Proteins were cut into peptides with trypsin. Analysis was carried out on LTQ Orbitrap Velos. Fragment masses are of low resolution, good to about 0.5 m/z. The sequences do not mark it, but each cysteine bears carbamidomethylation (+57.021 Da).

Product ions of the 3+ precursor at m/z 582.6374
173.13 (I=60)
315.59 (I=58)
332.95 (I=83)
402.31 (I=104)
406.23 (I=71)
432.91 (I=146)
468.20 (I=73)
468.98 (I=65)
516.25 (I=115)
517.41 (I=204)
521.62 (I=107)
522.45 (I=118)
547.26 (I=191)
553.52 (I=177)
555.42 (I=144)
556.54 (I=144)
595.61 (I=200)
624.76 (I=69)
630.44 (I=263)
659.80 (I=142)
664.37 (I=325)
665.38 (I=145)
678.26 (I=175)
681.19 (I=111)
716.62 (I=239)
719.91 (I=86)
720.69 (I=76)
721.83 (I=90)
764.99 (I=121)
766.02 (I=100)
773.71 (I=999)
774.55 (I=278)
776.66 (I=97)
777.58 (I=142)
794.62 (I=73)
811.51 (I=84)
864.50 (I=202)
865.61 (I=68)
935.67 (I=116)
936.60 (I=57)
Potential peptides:
1. [Delta:H(2)C(2)]-SSLNVHMRTHRPER (confidence 0.40)
2. IDSPVVEAAINDFIDK (confidence 0.20)
Precursor neutral mass: 1744.890 Da
Matched peaks, taking the likeliest candidate:
mz,ion
659.80,y10²⁺
773.71,y12²⁺ +LN
516.25,y12³⁺
664.37,b6
332.95,b6²⁺
595.61,b10²⁺
721.83,b12²⁺ +RP
173.13,a2
665.38,b6 iso1